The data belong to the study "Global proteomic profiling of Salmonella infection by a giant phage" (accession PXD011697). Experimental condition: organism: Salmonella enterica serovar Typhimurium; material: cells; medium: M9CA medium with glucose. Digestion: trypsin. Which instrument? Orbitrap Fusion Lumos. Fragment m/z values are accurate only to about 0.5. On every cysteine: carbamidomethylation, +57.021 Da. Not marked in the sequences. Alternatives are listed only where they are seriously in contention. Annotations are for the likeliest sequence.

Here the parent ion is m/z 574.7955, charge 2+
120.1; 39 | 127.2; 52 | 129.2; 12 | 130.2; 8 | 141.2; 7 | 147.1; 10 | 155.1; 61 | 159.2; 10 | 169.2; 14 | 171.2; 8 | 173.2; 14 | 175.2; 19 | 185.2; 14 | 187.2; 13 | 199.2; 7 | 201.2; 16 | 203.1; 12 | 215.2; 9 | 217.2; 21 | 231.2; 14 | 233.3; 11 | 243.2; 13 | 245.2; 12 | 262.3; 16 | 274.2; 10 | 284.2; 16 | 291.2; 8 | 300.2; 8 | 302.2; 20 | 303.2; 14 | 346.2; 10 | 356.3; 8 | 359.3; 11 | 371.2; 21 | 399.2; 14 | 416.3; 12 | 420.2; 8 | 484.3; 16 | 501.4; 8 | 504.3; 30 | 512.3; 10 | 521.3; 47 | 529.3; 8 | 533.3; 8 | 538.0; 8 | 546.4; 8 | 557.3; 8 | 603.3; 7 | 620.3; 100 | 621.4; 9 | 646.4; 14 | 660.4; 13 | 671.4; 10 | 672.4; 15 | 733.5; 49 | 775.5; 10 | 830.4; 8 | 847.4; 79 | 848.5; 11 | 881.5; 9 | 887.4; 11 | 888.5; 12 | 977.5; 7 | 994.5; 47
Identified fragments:
* 175.2 = y1
* 303.2 = y2
* 521.3 = y3
* 620.3 = y4
* 733.5 = y5
* 847.4 = y6
* 994.5 = y7
* 546.4 = y8^2
* 155.1 = b2
* 302.2 = b3
* 416.3 = b4
* 529.3 = b5
* 504.3 = y3-17
* 603.3 = y4-17
* 830.4 = y6-17
* 977.5 = y7-17
* 284.2 = b3-18
* 399.2 = b4-17
* 512.3 = b5-17
* 127.2 = a2
* 274.2 = a3
* 501.4 = a5
* 120.1 = Imm-F
* 621.4 = y4 isotope
* 848.5 = y6 isotope
Match: GPFNLVW(+31.99)QR [very likely, 90%]
Elemental formula: C53H77N15O14; Precursor error: -0.9 ppm; Explained intensity: 60%; Backbone bonds with an ion: 8 of 8; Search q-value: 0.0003